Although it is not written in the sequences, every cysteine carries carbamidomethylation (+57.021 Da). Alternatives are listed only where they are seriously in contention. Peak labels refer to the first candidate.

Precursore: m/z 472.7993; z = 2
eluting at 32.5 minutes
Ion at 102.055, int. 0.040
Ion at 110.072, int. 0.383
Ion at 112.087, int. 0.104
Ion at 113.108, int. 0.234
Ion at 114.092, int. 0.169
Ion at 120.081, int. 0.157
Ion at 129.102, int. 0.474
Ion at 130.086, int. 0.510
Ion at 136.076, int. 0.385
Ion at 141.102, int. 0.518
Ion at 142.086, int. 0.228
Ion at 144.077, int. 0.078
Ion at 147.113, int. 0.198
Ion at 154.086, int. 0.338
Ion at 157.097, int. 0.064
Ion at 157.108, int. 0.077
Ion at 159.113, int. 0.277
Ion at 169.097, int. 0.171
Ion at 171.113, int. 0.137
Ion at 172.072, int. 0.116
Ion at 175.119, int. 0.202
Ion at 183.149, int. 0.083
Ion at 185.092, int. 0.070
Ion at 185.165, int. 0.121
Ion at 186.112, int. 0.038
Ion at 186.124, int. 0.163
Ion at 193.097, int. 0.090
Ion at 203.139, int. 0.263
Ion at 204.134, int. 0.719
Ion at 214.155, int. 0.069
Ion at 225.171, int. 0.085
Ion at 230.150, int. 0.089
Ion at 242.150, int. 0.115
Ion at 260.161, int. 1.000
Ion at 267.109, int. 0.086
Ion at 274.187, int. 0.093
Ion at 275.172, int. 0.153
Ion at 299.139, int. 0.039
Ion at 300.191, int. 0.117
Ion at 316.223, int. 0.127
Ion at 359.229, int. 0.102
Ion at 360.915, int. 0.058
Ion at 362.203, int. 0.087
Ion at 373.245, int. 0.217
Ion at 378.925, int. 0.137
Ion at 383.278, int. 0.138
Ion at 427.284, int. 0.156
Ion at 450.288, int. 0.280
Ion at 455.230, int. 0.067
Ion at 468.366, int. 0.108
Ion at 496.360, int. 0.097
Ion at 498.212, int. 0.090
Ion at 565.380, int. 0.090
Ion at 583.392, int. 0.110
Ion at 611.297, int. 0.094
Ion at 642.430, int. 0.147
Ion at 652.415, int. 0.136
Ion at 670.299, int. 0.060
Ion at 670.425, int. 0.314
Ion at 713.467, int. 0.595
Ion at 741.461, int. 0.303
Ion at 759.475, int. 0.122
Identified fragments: 147.113 -> y1 +K, 275.172 -> y3 +GA, 362.203 -> y4 +S, 383.278 -> b3 +RLL, 496.360 -> b4 +L, 583.392 -> b5 +S, 670.425 -> b6 +S, 129.102 -> y1-H2O, 130.086 -> y1-NH3, 565.380 -> b5-H2O, 652.415 -> b6-H2O, 468.366 -> a4, 642.430 -> a6, 112.087 -> imm R-NH3
Possible identities:
* RLLLSSGAK | 55%
* RLLLSSAGK | 40%
Neutral mass: 943.584 Da

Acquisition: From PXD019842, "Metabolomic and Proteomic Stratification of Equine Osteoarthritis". The biological source of the sample is Equus caballus. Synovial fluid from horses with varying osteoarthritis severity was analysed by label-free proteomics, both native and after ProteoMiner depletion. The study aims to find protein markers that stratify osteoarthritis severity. Experimental condition: material: synovial fluid; extract: ProteoMiner depleted. The protein sample was treated with trypsin for digestion. Acquired on Q Exactive.